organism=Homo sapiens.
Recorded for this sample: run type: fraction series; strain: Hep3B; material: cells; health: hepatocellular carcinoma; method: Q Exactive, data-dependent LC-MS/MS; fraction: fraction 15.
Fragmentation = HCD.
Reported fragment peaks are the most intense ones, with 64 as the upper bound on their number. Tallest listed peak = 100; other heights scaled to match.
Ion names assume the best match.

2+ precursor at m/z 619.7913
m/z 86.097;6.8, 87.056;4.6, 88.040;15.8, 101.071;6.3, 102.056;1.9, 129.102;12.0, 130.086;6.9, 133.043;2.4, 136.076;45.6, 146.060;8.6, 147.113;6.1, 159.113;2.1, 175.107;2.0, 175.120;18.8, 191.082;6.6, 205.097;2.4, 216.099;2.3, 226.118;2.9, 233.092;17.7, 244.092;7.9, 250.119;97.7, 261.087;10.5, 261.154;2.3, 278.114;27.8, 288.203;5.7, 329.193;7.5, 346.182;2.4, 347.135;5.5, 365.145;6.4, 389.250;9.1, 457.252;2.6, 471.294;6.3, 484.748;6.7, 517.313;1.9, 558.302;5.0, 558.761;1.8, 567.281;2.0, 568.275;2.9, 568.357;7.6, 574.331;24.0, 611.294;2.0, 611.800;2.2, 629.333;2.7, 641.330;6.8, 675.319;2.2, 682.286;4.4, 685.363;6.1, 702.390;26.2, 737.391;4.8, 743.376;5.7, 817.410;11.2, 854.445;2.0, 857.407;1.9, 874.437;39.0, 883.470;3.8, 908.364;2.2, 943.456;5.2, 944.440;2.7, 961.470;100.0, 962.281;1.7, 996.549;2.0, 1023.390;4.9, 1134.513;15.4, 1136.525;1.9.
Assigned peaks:
- imm L/I, 86.097
- a1, 87.056
- imm D, 88.040
- imm Q, 101.071
- imm Y, 136.076
- y1, 175.120
- int DQ-CO, 216.099
- int DQ, 244.092
- a2, 250.119
- b2-NH3, 261.087
- b2, 278.114
- y2, 288.203
- b3-H2O, 347.135
- b3, 365.145
- y3, 389.250
- y4, 517.313
- y5, 574.331
- y6-NH3, 685.363
- y6, 702.390
- y7, 817.410
- y8-NH3, 857.407
- y8, 874.437
- y9-H2O, 943.456
- y9-NH3, 944.440
- y9, 961.470
Best match: NYSGDQGQTIR
Certainty: 0.99
Next best: none close
PTMs: none
Formula: C50H79N17O20
Calculated mass: 1237.5687 Da
Mass error: -0.5 ppm
Backbone bonds with an ion: 9 of 10
From protein: E3 ubiquitin-protein ligase UBR4 (UBR4, Q5T4S7)
Precursor neutral mass: 1237.568 Da